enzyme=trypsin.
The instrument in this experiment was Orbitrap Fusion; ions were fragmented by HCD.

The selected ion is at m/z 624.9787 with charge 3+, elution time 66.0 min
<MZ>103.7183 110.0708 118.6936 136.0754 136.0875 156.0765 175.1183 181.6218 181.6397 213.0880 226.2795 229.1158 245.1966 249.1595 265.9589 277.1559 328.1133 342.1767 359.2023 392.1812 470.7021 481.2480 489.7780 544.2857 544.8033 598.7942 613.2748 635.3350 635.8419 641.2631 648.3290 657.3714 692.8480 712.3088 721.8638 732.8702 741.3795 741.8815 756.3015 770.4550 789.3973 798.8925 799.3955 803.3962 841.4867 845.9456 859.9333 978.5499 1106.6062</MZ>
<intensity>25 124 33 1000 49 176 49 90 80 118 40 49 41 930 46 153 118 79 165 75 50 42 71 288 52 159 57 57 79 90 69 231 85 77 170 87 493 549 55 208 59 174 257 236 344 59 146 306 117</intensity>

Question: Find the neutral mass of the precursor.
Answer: Taking the proton mass 1.00728 off the m/z and then multiplying by 3 gives 1871.914 Da.

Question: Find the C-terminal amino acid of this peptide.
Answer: It is arginine (R).

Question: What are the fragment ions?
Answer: 110.0708 imm(H), 136.0754 imm(Y), 175.1183 y1+, 213.0880 int. DP, 249.1595 a2+, 277.1559 b2+, 328.1133 int. DPD, 342.1767 y3-NH3+, 359.2023 y3+, 392.1812 b3+, 489.7780 y9++, 544.2857 y5+, 544.8033 y10-H2O++, 635.3350 y11++, 635.8419 y11++ 13C, 657.3714 y6+, 692.8480 y12++, 712.3088 int. PDYQHA, 732.8702 y13-NH3++, 741.3795 y13++, 741.8815 y13++ 13C, 770.4550 y7+, 798.8925 y14++, 799.3955 y14++ 13C, 841.4867 y8+, 978.5499 y9+, 1106.6062 y10+

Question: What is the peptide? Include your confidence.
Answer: YIDPDYQHALIGQPSR - very strong

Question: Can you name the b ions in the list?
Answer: b2 and b3.